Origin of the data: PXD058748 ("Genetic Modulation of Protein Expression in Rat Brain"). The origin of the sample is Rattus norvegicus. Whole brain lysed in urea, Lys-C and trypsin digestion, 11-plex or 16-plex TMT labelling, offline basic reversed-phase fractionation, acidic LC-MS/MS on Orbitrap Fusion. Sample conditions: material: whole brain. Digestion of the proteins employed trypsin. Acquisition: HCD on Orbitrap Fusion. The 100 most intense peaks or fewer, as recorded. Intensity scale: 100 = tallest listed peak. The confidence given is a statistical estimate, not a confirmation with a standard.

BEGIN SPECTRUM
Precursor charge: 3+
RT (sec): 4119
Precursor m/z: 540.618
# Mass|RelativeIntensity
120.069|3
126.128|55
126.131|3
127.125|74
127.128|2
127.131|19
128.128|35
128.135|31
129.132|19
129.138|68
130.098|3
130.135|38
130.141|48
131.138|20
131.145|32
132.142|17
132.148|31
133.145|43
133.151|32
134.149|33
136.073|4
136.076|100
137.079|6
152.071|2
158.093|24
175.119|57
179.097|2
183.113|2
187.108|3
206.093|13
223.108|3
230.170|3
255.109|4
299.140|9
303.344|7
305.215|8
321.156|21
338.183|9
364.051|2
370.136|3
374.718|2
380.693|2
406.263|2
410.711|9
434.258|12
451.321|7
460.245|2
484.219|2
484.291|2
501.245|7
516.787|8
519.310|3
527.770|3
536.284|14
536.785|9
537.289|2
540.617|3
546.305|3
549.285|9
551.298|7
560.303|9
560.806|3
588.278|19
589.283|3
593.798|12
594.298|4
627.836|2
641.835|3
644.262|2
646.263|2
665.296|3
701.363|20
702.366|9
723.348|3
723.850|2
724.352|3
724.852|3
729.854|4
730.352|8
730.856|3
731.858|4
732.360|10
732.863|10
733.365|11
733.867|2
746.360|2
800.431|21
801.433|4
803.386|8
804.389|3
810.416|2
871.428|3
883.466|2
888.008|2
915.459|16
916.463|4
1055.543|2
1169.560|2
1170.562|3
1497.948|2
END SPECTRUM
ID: [TMTpro]-EDRDVLSYYR [99%]
Mods: a TMTpro tag on the N-terminus
Monoisotopic mass: 1618.8276 Da
Intensity explained: 86%
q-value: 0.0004
Protein's organism: Rattus norvegicus
Observed mass: 1618.832 Da
Residues whose order the peaks leave open: none
Peak labels:
reporter 126.128
reporter 126.131
reporter 127.125
reporter 127.128
reporter 127.131
reporter 128.128
reporter 128.135
reporter 129.132
reporter 129.138
reporter 130.135
reporter 130.141
reporter 131.138
reporter 131.145
reporter 132.142
reporter 132.148
reporter 133.145
reporter 133.151
reporter 134.149
imm. Y 136.076
imm. Y iso1 137.079
y1-NH3 158.093
y1 175.119
whole tag 305.215
y2-NH3 321.156
y2 338.183
a1 406.263
b4(2+) 410.711
b1 434.258
b5(2+) 460.245
y3-NH3 484.219
int RDVL 484.291
y3 501.245
b6(2+) 516.787
y8-NH3(2+) 527.770
y8(2+) 536.284
y8(2+) iso1 536.785
y8(2+) iso2 537.289
p(3+) 540.617
b2 549.285
b7-H2O(2+) 551.298
b7(2+) 560.303
b7(2+) iso1 560.806
y4 588.278
y4 iso1 589.283
y9(2+) 593.798
y9(2+) iso1 594.298
b8(2+) 641.835
y5 701.363
y5 iso1 702.366
y6 800.431
y6 iso1 801.433
b4-NH3 803.386
b4-NH3 iso1 804.389
y7 915.459
y7 iso1 916.463
y9-NH3 1169.560
y9-NH3 iso1 1170.562